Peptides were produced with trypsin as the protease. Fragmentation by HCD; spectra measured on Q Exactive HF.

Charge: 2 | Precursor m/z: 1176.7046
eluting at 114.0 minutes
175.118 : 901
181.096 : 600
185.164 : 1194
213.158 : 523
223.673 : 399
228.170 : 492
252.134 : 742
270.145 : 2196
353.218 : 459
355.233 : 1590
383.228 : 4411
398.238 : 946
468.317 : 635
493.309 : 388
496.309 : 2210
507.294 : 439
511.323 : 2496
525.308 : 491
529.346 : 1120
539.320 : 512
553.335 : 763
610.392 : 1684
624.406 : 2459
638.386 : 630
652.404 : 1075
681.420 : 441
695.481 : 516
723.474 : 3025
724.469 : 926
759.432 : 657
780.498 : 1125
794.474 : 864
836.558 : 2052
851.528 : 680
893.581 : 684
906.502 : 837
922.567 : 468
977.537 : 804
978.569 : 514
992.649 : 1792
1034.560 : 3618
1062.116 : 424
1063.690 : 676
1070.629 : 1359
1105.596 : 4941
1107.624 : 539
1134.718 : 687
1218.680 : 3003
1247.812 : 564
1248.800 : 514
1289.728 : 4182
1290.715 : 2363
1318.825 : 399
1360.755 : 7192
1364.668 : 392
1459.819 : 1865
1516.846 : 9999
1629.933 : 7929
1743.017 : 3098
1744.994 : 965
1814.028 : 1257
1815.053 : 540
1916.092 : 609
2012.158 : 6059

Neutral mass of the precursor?
The value is 2351.395 Da, the product of (m/z − 1.00728) and 2.

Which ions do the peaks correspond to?
175.118 [y(1)]; 529.346 [y(4)]; 759.432 [y(6)]; 906.502 [y(7)]; 977.537 [y(8)]; 1034.560 [y(9)]; 1105.596 [y(10)]; 1218.680 [y(11)]; 1289.728 [y(12)]; 1360.755 [y(13)]; 1459.819 [y(14)]; 1516.846 [y(15)]; 1629.933 [y(16)]; 1743.017 [y(17)]; 1814.028 [y(18)]; 2012.158 [y(20)]; 1070.629 [y(21) 2+]; 213.158 [b(2)]; 610.392 [b(6)]; 723.474 [b(7)]; 836.558 [b(8)]; 893.581 [b(9)]; 992.649 [b(10)]; 1063.690 [b(11)]; 1134.718 [b(12)]; 1247.812 [b(13)]; 624.406 [b(13) 2+]; 1318.825 [b(14)]; 1062.116 [y(21)-NH3 2+]; 185.164 [a(2)]; 695.481 [a(7)]; 228.170 [int. VK]; 252.134 [int. PTA-H2O]; 270.145 [int. PTA]; 355.233 [int. QIL]; 383.228 [int. PTAI]; 398.238 [int. KPTA]; 496.309 [int. PTAII]; 553.335 [int. PTAIIG]

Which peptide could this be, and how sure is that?
LVKPTAIIGVAAIAGAFTEQILR
Posterior probability: 99%
Not ruled out: n/a